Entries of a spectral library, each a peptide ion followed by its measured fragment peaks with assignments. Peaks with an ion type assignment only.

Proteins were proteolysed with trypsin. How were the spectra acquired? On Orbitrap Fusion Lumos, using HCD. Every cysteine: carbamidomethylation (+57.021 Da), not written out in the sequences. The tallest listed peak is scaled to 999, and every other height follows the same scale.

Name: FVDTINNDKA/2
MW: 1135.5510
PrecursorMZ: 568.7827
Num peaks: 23
84.081 22 K-NH3 immonium
86.097 55 L/I immonium
120.081 644 F immonium
201.124 37 y2-NH3
217.083 33 internal DT
218.151 50 y2
219.150 999 a2
229.094 21 internal NN
247.145 209 b2
333.179 23 y3
344.122 35 internal NND
362.173 74 b3
445.210 33 b4-H2O
447.222 42 y4
463.221 36 b4
472.217 20 internal NNDK
544.239 22 y5-NH3
561.265 163 y5
674.349 85 y6
775.397 119 y7
872.413 55 y8-H2O
890.423 513 y8
989.492 48 y9
How sure: 0.99

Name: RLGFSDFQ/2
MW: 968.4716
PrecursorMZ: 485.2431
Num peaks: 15
84.045 278 Q-NH3 immonium
86.097 999 L/I immonium
101.071 99 Q immonium
120.081 990 F immonium
130.050 476 y1-NH3
143.118 113 internal LG-CO
147.077 714 y1
171.113 61 internal LG
277.119 50 y2-NH3
294.146 111 y2
474.284 90 b4
561.316 61 b5
676.344 864 b6
795.417 53 a7
823.412 203 b7
How sure: 0.95

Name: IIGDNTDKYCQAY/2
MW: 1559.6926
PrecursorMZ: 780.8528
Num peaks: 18
101.071 39 Q immonium
133.044 52 C(cam) immonium
136.076 184 Y immonium
143.118 47 internal IG-CO
171.113 33 internal IG
182.082 180 y1
199.181 999 a2
227.176 224 b2
253.119 98 y2
284.198 53 b3
289.098 59 internal CQ
363.168 45 y3-H2O
832.368 40 y6
947.394 39 y7
1020.503 35 b9
1162.487 38 y9
1317.511 33 y11-NH3
1334.534 122 y11
How sure: 0.99